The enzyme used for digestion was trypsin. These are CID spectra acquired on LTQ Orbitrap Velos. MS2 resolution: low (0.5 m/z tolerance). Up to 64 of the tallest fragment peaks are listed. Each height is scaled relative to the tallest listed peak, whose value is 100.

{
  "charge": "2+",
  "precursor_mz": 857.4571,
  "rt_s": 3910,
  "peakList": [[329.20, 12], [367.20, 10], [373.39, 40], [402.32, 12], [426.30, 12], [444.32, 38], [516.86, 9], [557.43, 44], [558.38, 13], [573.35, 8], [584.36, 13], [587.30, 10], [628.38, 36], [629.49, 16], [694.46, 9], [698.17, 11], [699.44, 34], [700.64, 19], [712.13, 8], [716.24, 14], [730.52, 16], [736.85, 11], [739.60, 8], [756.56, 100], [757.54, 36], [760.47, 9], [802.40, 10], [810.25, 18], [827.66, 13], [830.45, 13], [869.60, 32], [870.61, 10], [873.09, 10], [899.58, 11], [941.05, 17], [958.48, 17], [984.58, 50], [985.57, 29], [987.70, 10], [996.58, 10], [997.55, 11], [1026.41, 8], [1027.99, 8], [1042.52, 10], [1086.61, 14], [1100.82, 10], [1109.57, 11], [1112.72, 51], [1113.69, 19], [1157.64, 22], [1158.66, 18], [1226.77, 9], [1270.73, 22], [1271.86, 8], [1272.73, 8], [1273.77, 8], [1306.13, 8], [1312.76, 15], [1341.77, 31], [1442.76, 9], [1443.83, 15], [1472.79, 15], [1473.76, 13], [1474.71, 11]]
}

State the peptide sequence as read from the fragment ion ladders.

The uncharged mass of the precursor at m/z 857.4571 (2+) is 1712.900 Da.

The y ladder begins at 19.018 (water plus a proton) and is read from the C-terminus:
y 373.39: +354.37 = a gap, not read here
y 444.32: +70.93 = A
y 557.43: +113.11 = L/I
y 628.38: +70.95 = A
y 699.44: +71.06 = A
y 756.56: +57.12 = G
y 869.60: +113.04 = L/I
y 984.58: +114.98 = D
y 1112.72: +128.14 = K/Q
y 1312.76: +200.04 = a gap, perhaps A + E, or L/I + S, or T + V
y 1472.79: +160.03 = C(+57.02)
Gap between the last y ion and the whole peptide (MH+): 241.12 = a gap, perhaps K/Q + L/I

b ladder as read from the N-terminus, with a proton (1.007) as the base:
b 402.32: +401.31 = a gap, not read here
b 730.52: +328.20 = a gap, not read here
b 958.48: +227.96 = a gap, perhaps D + L/I, or E + V, or M + P, or N + N
b 1086.61: +128.13 = a gap, perhaps K/Q, or A + G
b 1157.64: +71.03 = A
b 1270.73: +113.09 = L/I
b 1341.77: +71.04 = A
b 1442.76: +100.99 = T
What remains between the final b ion and the whole peptide (MH+, less water)? 253.14 = a gap, perhaps P + R

Combined: {241.12}C[Carbamidomethyl]{200.04}(K/Q)DLGAALAT{253.14}. These steps give only the mass of each gap. Each L may be isoleucine.

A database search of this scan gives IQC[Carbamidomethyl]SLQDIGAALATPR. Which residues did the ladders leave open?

241.12: IQ, 241.143 by calculation
200.04: SL, 200.116 by calculation
253.14: PR, 253.154 by calculation
Its calculated mass is 1712.888 Da, and the precursor gives 1712.900.

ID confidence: 90%
Annotated peaks: 756.56 (y8), 1112.72 (y11), 984.58 (y10), 557.43 (y5), 373.39 (y3), 444.32 (y4), 757.54 (y8+i), 628.38 (y6), 699.44 (y7), 869.60 (y9), 1341.77 (b13), 985.57 (y10+i), 1270.73 (b12), 1157.64 (b11), 700.64 (y7+i), 1113.69 (y11+i), 1158.66 (b11+i), 958.48 (b8), 629.49 (y6+i), 730.52 (b6), 1312.76 (y13), 1472.79 (y14), 1086.61 (b10), 584.36 (b5-H2O), 1473.76 (y14+i), 558.38 (y5+i), 426.30 (y4-H2O or y9-H2O^2), 402.32 (b3), 997.55 (b9-H2O), 870.61 (y9+i), 1442.76 (b14), 1271.86 (b12+i)